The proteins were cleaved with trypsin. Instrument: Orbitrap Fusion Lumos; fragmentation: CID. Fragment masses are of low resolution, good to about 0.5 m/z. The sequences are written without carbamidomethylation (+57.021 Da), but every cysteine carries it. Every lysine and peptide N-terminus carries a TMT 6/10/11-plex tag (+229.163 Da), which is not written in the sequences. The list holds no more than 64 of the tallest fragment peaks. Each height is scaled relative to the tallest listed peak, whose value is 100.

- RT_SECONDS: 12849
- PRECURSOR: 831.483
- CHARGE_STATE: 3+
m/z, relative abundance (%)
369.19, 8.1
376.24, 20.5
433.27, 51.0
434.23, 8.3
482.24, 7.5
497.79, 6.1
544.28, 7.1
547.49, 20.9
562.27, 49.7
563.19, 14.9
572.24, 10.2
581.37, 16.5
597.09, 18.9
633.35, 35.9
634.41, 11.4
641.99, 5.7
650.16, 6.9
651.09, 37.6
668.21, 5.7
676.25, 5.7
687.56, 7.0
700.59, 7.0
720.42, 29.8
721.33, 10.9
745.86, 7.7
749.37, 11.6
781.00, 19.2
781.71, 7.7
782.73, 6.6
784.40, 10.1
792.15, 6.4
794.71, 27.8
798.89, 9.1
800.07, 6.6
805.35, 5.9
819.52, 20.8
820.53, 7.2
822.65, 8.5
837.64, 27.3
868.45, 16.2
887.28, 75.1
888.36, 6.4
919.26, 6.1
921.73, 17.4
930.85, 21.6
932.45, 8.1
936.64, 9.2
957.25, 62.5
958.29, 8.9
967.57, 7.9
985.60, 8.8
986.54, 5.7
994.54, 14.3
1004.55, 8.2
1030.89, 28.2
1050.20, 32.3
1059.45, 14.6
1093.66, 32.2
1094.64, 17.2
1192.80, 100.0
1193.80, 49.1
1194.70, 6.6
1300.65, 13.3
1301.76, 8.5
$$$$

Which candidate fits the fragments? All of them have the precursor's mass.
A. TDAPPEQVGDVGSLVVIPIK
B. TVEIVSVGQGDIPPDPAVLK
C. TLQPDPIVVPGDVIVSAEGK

Result: C, TLQPDPIVVPGDVIVSAEGK.

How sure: 99%
Fragment assignments:
  1192.80 b9+
  887.28 b15++
  957.25 b17-H2O++
  433.27 y2+
  562.27 y3+
  1193.80 b9+ M+1
  651.09 y11++
  633.35 y4+
  1050.20 b19-H2O++
  1093.66 b8+
  720.42 y5+
  1030.89 b18++
  837.64 b14++
  930.85 b16++
  547.49 b8++
  819.52 y6+
  376.24 y1+
  781.00 b13++
  921.73 b16-H2O++
  1094.64 b8+ M+1
  563.19 y3+ M+1
  1059.45 b19++
  994.54 b7+
  1300.65 y11+
  634.41 y4+ M+1
  721.33 y5+ M+1
  572.24 b3+
  784.40 b5+
  1301.76 y11+ M+1
  434.23 y2+ M+1
  932.45 y7+
  820.53 y6+ M+1
  700.59 y12++
  497.79 b7++
  641.99 y11-H2O++